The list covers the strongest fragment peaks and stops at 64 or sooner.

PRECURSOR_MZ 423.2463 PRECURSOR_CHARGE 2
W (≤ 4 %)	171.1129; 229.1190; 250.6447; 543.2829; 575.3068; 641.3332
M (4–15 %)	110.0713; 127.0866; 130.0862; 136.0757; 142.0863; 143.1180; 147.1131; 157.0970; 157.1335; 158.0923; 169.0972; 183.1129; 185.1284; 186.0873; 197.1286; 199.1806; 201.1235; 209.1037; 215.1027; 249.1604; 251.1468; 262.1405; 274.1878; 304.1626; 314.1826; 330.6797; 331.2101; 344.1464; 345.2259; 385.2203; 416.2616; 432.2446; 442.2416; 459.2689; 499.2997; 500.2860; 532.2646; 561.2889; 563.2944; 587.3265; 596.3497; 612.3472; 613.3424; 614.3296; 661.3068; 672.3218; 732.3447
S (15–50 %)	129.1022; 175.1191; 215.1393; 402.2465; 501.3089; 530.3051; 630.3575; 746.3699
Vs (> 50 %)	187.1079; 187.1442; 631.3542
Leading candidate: TLTANGLR - 99%
PTMs: none
Theoretical neutral mass: 844.4767 Da
Cleavages seen: 5 of 7
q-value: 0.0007
From protein: Exopolyphosphatase 1 (ppx1, P9WHV5)
Protein positions: 234-241
Measured neutral mass: 844.478 Da
Annotated peaks: y1-NH3+ at 158.0923; y1+ at 175.1191; a2+ at 187.1442; b2-H2O+ at 197.1286; b2+ at 215.1393; y3+ at 345.2259; y4-NH3+ at 442.2416; y4+ at 459.2689; y5+ at 530.3051; y6-H2O+ at 613.3424; y6-NH3+ at 614.3296; y6+ at 631.3542
Looks chimeric with: DVEVAGVR, charge 2, m/z 422.73; its peaks: b2+ at 215.1027; y2+ at 274.1878; y3+ at 331.2101; b3+ at 344.1464; y4+ at 402.2465; y6+ at 630.3575

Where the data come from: The sample derives from Mycobacterium tuberculosis H37Rv. The protein sample was treated with trypsin for digestion. What were the spectra measured on? Orbitrap Eclipse.